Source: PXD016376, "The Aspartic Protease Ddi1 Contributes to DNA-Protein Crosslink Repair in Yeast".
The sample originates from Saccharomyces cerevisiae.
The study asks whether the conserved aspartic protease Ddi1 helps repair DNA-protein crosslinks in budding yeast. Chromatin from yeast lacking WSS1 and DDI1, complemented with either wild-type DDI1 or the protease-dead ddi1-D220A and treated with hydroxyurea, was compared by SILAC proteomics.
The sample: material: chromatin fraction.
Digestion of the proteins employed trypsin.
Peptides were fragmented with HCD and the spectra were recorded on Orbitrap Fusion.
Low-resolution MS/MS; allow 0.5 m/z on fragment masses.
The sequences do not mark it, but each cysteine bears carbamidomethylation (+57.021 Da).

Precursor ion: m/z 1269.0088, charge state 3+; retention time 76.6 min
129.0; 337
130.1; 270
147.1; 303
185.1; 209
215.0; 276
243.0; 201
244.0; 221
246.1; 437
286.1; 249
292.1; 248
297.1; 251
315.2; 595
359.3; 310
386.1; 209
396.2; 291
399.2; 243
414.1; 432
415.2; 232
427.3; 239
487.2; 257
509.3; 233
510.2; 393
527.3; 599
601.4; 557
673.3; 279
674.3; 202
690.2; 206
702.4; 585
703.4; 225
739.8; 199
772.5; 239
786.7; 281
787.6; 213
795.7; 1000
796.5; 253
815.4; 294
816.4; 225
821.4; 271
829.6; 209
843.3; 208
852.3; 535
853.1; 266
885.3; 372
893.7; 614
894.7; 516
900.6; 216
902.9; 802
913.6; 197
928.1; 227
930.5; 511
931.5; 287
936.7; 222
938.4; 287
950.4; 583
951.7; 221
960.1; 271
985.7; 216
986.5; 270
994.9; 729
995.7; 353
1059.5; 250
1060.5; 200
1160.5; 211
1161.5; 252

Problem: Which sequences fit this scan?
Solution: ENAVLYKPTFLANQITLALMQGLDTEDLTNQLVK
Probability: 99%

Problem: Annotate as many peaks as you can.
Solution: y1+ 147.1; y2+ 246.1; y3+ 359.3; y4+ 487.2; y5+ 601.4; y6+ 702.4; y7+ 815.4; y8+ 930.5; y9+ 1059.5; y10+ 1160.5; b2+ 244.0; b3+ 315.2; b4+ 414.1; b5+ 527.3; b6+ 690.2; b14++ 795.7; b18++ 994.9; y1-H2O+ 129.0; b3-H2O+ 297.1; b4-H2O+ 396.2; b5-NH3+ 510.2; b6-NH3+ 673.3; b18-H2O++ 985.7; a4+ 386.1; b5-H2O+ or b9++ 509.3; y6+ iso1 703.4; y8+ iso1 931.5; y9+ iso1 1060.5

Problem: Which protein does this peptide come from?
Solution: Coatomer subunit epsilon (SEC28, P40509), residues 234 to 267.

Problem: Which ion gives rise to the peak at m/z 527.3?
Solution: m/z 527.3 represents b5+, namely the first 5 residues (ENAVL), charge 1+.

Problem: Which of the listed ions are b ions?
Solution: b2, b3, b4, b5, b6, b14 and b18.